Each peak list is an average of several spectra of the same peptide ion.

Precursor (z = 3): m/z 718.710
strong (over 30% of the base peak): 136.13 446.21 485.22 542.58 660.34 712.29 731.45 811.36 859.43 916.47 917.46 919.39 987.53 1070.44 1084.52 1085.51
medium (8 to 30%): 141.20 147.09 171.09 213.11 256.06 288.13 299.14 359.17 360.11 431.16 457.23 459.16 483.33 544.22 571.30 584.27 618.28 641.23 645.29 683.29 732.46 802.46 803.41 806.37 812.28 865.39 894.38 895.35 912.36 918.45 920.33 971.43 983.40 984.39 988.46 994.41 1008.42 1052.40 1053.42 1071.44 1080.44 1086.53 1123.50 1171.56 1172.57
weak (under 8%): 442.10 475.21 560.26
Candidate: KPDENGAVTASPAGGAATLGLTR
Match probability: 99%
Formula: C90H152N28O33
Calculated monoisotopic mass: 2153.1077 Da
Backbone bonds with an ion: 13 of 22
Assignments:
  446.21 y4
  660.34 y6
  731.45 y7
  802.46 y8
  859.43 y9
  916.47 y10
  987.53 y11
  1084.52 y12
  542.58 y12(2+)
  1171.56 y13
  171.09 b3(2+)
  641.23 b6
  811.36 b8
  912.36 b9
  983.40 b10
  1070.44 b11
  894.38 b9-H2O
  1052.40 b11-H2O
  442.10 a4
  584.27 b5 or b12(2+)
  712.29 b7 or b16(2+)
  732.46 y7 iso1
  803.41 y8 iso1
  812.28 b8 iso1
  917.46 y10 iso1
  984.39 b10 iso1
  988.46 y11 iso1
  1053.42 b11-H2O iso1
  1071.44 b11 iso1
  1085.51 y12 iso1
  1172.57 y13 iso1

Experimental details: Derived from Zea mays. Fragmentation: HCD. Fragments were measured at unit resolution, so match them within 0.5 m/z.